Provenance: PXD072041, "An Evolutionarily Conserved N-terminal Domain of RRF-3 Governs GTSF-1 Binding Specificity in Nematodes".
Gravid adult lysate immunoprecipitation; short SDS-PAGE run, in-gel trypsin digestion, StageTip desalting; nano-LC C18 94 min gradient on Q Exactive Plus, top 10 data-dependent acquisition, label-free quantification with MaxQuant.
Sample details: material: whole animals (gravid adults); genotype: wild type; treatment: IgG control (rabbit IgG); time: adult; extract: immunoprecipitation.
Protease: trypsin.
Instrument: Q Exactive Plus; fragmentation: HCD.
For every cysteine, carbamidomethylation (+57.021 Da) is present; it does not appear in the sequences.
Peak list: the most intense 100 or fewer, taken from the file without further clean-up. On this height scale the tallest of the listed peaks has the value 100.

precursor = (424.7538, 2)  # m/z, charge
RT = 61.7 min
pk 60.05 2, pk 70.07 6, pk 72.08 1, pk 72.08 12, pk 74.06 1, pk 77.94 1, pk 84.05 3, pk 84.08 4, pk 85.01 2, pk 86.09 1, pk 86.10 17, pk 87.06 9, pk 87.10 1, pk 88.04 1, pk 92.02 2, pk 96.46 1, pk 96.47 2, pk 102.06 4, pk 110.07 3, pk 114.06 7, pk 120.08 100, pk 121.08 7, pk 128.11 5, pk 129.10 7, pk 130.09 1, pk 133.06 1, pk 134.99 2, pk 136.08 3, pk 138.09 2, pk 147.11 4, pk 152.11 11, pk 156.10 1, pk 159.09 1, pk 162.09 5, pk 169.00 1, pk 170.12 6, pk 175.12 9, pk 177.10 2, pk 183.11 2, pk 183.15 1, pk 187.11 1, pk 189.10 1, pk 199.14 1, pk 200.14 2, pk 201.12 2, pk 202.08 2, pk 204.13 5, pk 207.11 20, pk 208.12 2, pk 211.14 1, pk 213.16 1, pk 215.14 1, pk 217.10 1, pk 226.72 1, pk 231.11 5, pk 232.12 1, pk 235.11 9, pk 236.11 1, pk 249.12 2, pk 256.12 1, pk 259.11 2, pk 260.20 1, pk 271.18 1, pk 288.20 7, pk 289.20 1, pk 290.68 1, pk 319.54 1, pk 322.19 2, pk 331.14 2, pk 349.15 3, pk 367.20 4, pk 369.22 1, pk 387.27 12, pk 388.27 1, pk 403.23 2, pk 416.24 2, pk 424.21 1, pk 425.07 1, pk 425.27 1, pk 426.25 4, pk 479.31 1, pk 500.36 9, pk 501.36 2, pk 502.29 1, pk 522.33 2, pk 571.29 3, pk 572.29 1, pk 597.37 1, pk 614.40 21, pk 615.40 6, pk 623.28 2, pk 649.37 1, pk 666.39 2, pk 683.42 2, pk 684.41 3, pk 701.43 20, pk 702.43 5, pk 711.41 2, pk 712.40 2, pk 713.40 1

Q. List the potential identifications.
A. FSNLVLR (confidence 0.99)

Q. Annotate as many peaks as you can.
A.
60.05,immonium S
72.08,immonium V
86.10,immonium L/I
87.06,immonium N
87.10,immonium L/I+i
120.08,immonium F
121.08,immonium F+i
175.12,y1
202.08,SN internal
207.11,a2
208.12,a2+i
213.16,LV internal
217.10,b2-H2O
235.11,b2
236.11,b2+i
271.18,y2-NH3
288.20,y2
289.20,y2+i
331.14,b3-H2O
349.15,b3
387.27,y3
388.27,y3+i
416.24,prec-NH3²⁺
500.36,y4
501.36,y4+i
597.37,y5-NH3
614.40,y5
615.40,y5+i
683.42,y6-H2O
684.41,y6-NH3
701.43,y6
702.43,y6+i

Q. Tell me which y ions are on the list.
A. y1, y2, y3, y4, y5 and y6.